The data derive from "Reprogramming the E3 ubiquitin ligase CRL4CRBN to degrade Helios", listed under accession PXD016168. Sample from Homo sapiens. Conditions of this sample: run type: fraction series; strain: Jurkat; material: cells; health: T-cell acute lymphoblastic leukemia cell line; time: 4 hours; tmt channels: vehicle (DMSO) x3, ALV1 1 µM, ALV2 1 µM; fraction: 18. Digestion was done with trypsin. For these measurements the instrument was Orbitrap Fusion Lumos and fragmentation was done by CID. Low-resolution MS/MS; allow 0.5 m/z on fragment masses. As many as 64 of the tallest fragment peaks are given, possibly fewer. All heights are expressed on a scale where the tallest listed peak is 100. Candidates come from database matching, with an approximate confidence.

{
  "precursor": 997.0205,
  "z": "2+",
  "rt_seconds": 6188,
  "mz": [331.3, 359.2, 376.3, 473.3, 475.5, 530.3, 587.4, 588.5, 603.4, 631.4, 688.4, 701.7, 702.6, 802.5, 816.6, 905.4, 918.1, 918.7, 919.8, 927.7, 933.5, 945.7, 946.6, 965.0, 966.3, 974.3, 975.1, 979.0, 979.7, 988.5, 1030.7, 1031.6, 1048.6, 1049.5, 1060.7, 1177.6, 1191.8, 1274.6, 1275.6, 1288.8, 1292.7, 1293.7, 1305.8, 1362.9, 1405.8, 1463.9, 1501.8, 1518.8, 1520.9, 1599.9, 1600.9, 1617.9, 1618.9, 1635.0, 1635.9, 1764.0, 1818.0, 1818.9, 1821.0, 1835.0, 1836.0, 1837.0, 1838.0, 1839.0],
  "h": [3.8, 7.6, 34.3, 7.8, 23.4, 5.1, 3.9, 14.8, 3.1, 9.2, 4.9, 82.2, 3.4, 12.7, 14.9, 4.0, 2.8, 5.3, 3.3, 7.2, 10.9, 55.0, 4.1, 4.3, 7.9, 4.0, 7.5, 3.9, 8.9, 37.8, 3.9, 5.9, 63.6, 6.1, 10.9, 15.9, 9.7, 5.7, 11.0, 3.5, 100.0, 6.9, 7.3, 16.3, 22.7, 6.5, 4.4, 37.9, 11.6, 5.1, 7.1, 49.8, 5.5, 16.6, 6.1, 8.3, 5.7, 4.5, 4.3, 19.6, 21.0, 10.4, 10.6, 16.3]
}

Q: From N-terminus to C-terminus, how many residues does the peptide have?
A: 14 amino acid residues.

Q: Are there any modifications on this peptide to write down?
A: Yes, report a TMT 6/10/11-plex tag on the N-terminus and a TMT 6/10/11-plex tag on K14.

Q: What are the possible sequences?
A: [TMT6plex]-ENGTGNMDEDLLVK[TMT6plex] 0.99

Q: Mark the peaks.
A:
  376.3 y1 +K[TMT6plex]
  475.5 y2 +V
  588.5 y3 +L
  701.7 y4 +L
  816.6 y5 +D
  945.7 y6 +E
  1060.7 y7 +D
  1191.8 y8 +M
  1305.8 y9 +N
  1362.9 y10 +G
  1463.9 y11 +T
  1520.9 y12 +G
  1635.0 y13 +N
  359.2 b1 +[TMT6plex]-E
  473.3 b2 +N
  530.3 b3 +G
  631.4 b4 +T
  688.4 b5 +G
  802.5 b6 +N
  933.5 b7 +M
  1048.6 b8 +D
  1177.6 b9 +E
  1292.7 b10 +D
  1405.8 b11 +L
  1518.8 b12 +L
  1617.9 b13 +V
  927.7 y6-H2O
  587.4 y8-H2O(2+)
  1288.8 y9-NH3
  1030.7 b8-H2O
  1031.6 b8-NH3
  1274.6 b10-H2O
  1275.6 b10-NH3
  1501.8 b12-NH3
  1599.9 b13-H2O
  1600.9 b13-NH3
  331.3 a1
  603.4 a4
  905.4 a7
  988.5 precursor-H2O(2+)
  702.6 y4+i
  946.6 y6+i
  1049.5 b8+i
  1293.7 b10+i
  1618.9 b13+i
  1635.9 y13+i

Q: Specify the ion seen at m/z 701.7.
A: Ion: y4. m/z: 701.7. Corresponds to the last 4 residues (LLVK), charge 1+.

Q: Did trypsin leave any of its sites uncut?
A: Zero missed sites.